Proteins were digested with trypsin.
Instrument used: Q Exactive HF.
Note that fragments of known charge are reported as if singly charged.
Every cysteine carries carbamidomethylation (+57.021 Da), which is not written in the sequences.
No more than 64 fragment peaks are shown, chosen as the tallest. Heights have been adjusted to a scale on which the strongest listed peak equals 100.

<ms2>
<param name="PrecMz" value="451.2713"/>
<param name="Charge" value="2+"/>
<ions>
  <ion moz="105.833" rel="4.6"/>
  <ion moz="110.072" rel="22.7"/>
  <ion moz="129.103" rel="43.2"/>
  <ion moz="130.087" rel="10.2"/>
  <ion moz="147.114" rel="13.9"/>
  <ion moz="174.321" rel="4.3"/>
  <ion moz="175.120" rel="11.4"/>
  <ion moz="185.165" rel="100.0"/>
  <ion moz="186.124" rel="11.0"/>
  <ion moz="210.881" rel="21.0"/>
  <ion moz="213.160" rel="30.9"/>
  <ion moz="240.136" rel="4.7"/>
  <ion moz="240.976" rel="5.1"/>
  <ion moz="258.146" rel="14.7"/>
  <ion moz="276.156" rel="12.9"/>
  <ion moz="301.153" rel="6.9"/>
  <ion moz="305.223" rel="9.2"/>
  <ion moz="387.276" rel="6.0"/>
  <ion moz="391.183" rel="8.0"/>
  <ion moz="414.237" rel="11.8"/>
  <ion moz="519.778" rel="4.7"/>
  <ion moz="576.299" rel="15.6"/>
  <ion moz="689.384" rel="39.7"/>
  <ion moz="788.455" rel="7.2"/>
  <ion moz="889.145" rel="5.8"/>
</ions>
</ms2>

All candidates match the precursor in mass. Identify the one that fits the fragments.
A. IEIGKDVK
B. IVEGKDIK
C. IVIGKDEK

IVIGKDEK, candidate C.

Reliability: 99%
Ion assignments:
ion	m/z
y1	147.114
y2	276.156
y3	391.183
y5	576.299
y6	689.384
y7	788.455
b2	213.160
y1-H2O	129.103
y1-NH3	130.087
y2-H2O	258.146
a2	185.165
internal GK	186.124
internal GKD	301.153
internal IGKD	414.237